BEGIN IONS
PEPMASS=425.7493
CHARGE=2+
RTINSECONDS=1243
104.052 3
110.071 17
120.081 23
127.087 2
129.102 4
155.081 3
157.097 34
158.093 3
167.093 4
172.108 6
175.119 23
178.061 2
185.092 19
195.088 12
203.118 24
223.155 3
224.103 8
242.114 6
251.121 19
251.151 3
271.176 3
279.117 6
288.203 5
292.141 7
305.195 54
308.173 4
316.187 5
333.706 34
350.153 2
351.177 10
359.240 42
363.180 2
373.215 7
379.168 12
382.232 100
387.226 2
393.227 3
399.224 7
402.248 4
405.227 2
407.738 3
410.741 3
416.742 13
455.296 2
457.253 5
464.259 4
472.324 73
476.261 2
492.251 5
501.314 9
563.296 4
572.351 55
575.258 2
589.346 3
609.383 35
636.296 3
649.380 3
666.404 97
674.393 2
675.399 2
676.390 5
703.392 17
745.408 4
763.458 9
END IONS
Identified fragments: 175.119 = y1 +R | 288.203 = y2 +I | 359.240 = y3 +A | 472.324 = y4 +I | 609.383 = y5 +H | 305.195 = y5(2+) | 666.404 = y6 +G | 333.706 = y6(2+) | 763.458 = y7 +P | 382.232 = y7(2+) | 185.092 = b2 +SP | 242.114 = b3 +G | 379.168 = b4 +H | 492.251 = b5 +I | 563.296 = b6 +A | 158.093 = y1-17 | 271.176 = y2-17 | 455.296 = y4-17 | 649.380 = y6-17 | 224.103 = b3-18 | 157.097 = a2 | 351.177 = a4 | 464.259 = a5 | 416.742 = parent-18(2+) | 127.087 = internal PG-28 | 155.081 = internal PG | 167.093 = internal GH-28 | 195.088 = internal GH | 223.155 = internal HI-28 | 251.151 = internal HI | 292.141 = internal PGH | 308.173 = internal GHI | 405.227 = internal PGHI | 476.261 = internal PGHIA | 589.346 = internal PGHIAI | 110.071 = Imm-H
Match: SPGHIAIR
ID confidence: 99%
PTMs: none
Chemical formula: C37H63N13O10
Theoretical neutral mass: 849.4821 Da
Error: +2.3 ppm
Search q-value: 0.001
Taxon: Akkermansia muciniphila
Precursor neutral mass: 849.484 Da
Residues the ladder does not order: none

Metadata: The biological material was derived from Akkermansia muciniphila ATCC BAA-835. Sample details: strain: MucT (ATCC BAA-835); material: cells; medium: basal medium; treatment: vehicle control; time: 12 h. The sample was digested using trypsin. Fragmentation was carried out by HCD, with Orbitrap Exploris 480 as the instrument.